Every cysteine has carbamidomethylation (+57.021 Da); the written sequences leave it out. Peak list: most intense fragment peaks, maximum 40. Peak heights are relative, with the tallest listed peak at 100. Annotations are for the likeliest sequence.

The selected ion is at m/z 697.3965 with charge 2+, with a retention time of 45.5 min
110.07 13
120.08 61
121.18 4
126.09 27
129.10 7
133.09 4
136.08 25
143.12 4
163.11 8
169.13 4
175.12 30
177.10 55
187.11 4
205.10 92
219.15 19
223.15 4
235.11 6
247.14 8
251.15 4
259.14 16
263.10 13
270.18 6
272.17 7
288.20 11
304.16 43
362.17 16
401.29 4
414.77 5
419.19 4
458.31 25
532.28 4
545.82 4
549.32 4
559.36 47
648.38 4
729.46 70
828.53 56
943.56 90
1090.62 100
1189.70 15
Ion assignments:
- 120.08: imm F
- 126.09: imm K(ac)-NH3
- 143.12: imm K(ac)
- 175.12: y_1
- 177.10: a_2
- 205.10: b_2
- 219.15: internal FV-CO
- 235.11: internal FD-CO
- 247.14: internal FV
- 263.10: internal FD
- 270.18: internal VK(ac)
- 288.20: y_2
- 304.16: b_3
- 362.17: internal VFD
- 401.29: y_3
- 414.77: y_7^2
- 458.31: y_4
- 532.28: internal FDVK(ac)
- 545.82: y_9^2
- 559.36: y_5
- 729.46: y_6
- 828.53: y_7
- 943.56: y_8
- 1090.62: y_9
- 1189.70: y_10
Best hit: GFVFDVK(ac)TGLLR
Certainty: very high
Formula: C66H104N16O17; Monoisotopic mass: 1392.7765 Da; Explained intensity: 88%; Bond coverage: 10 of 11; Measured neutral mass: 1392.778 Da; Order not shown by the fragments: G1-F2

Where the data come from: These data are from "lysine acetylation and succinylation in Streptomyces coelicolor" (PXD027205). Material from Streptomyces coelicolor was analysed. Conditions of this sample: strain: M145; material: mycelium cells; medium: TSB with 50 mM glucose; time: log phase, 2 days. The protease used was trypsin. Spectra from Q Exactive HF-X, fragmentation method HCD.